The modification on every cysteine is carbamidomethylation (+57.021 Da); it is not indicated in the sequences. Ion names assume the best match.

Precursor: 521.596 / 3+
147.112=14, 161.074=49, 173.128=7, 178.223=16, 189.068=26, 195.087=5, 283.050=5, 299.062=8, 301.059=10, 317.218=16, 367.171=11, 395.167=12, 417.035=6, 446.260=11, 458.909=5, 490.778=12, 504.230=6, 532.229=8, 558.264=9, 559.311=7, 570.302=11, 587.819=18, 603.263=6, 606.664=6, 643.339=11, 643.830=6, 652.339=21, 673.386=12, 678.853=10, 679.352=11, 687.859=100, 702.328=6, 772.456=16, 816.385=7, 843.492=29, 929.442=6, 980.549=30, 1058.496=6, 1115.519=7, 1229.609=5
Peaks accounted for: y1 = 147.112, y3 = 317.218, y4 = 446.260, y6 = 673.386, y7 = 772.456, y8 = 843.492, y9 = 980.549, y9++ = 490.778, y10++ = 559.311, y11++ = 587.819, y12++ = 652.339, y13++ = 687.859, y13+++ = 458.909, b2 = 189.068, y12-H2O++ = 643.339, y12-NH3++ = 643.830, y13-H2O++ = 678.853, a2 = 161.074, int(GH) = 195.087, int(AEGH) = 395.167, y13-H2O++ iso1 = 679.352
Best candidate: GMAEGHHAVNIEGLK (0.99)
Explained intensity: 74% | Bonds covered: 11 of 14 | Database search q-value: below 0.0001 | Protein's organism: Homo sapiens | Precursor neutral mass: 1561.766 Da

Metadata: Sample origin: Homo sapiens. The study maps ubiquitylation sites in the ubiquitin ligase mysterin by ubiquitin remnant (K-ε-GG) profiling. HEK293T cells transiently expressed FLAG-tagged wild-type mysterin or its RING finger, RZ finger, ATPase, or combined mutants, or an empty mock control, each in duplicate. Experimental condition: strain: HEK293T; material: cells; genotype: mysterin ATPase mutant (K2426A/K2775A) overexpression; extract: K-ε-GG ubiquitin remnant peptide enrichment. Digestion of the proteins employed trypsin. Recorded with HCD fragmentation (instrument: Orbitrap Fusion Lumos).